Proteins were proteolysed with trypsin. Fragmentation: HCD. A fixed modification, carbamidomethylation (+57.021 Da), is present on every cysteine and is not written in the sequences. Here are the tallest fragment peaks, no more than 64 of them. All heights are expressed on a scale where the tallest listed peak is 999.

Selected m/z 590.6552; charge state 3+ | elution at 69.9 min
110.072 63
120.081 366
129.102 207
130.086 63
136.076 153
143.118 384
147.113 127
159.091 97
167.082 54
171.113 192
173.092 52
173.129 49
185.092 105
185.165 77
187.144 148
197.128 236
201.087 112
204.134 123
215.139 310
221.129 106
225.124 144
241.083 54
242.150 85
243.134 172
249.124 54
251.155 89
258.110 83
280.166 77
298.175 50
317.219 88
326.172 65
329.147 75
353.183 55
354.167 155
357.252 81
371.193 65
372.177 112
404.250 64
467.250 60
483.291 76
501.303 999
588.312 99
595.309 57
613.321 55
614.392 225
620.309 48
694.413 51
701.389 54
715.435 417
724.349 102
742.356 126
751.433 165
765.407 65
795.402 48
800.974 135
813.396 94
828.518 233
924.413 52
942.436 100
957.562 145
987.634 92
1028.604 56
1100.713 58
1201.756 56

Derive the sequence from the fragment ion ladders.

Converting the precursor at m/z 590.6552 (3+) to neutral mass gives 1768.944 Da.

From the C-terminus, the y series, with water plus one proton (19.018) as its origin:
y1 147.113: +128.095 = K
y2 204.134: +57.021 = G
y3 317.219: +113.085 = L/I
y4 404.250: +87.031 = S
y5 501.303: +97.053 = P
y6 614.392: +113.089 = L/I
y7 715.435: +101.043 = T
y8 828.518: +113.083 = L/I
y9 957.562: +129.044 = E
y10 1028.604: +71.042 = A
Delta (MH+ - last y): 741.35 = an unresolved gap

b series, N-terminal residue first, counted from a proton (1.007):
b2 243.134: +242.127 = a gap consistent with E + L/I, or K + N
b3 372.177: +129.043 = E
b5 613.321: +241.144 = a gap consistent with L/I + Q
b6 742.356: +129.035 = E
b7 813.396: +71.040 = A
b8 942.436: +129.040 = E

Partial sequence: [gap 242.127]E[gap 241.144]EAELTLPSLGK. L is written for L/I.

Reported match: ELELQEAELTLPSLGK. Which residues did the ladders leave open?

242.127 = EL (calculated 242.127)
241.144 = LQ (calculated 241.143)
The peptide's calculated mass is 1768.946 Da.

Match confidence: secure
Assignments: [(129.102, "y1-18"), (130.086, "y1-17"), (143.118, "int. LG-28"), (147.113, "y1"), (167.082, "int. PS-18"), (171.113, "int. LG"), (173.092, "int. EA-28"), (185.092, "int. PS"), (201.087, "int. EA"), (204.134, "y2"), (215.139, "a2"), (225.124, "b2-18"), (242.150, "y5-18(2+)"), (243.134, "b2"), (251.155, "y5(2+)"), (258.110, "int. QE"), (280.166, "int. LPS-18"), (298.175, "int. LPS"), (317.219, "y3"), (329.147, "int. QEA"), (353.183, "int. ELQ-18"), (354.167, "b3-18"), (371.193, "int. ELQ"), (372.177, "b3"), (404.250, "y4"), (467.250, "b4-18"), (483.291, "y5-18"), (501.303, "y5"), (595.309, "b5-18"), (613.321, "b5"), (614.392, "y6"), (715.435, "y7"), (724.349, "b6-18"), (742.356, "b6"), (813.396, "b7"), (828.518, "y8"), (942.436, "b8"), (957.562, "y9"), (1028.604, "y10")]